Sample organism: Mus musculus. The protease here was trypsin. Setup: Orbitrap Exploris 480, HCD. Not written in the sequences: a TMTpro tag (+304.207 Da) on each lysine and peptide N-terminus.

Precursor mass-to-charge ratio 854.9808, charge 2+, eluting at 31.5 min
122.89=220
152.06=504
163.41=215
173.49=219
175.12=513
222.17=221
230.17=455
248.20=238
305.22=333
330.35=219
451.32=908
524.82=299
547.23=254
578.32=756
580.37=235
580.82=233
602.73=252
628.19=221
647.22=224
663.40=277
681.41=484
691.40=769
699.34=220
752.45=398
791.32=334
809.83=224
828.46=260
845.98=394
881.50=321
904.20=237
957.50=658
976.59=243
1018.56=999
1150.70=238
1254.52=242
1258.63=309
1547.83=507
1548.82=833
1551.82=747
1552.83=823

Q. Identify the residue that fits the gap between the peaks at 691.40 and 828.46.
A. The match is histidine (H): gap 137.06, residue mass 137.06.

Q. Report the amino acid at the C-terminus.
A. K, that is, lysine.

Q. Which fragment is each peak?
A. y6 at 1018.56, y1 at 451.32, b4 at 691.40, b3 at 578.32, b6 at 957.50, y3 at 681.41, y4 at 752.45, parent-H2O^2+ at 845.98, intact tag at 305.22, y5 at 881.50, b9 at 1258.63, y3-H2O at 663.40, b5 at 828.46, y2 at 580.37

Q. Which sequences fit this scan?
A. SEGIHEATEK, 0.99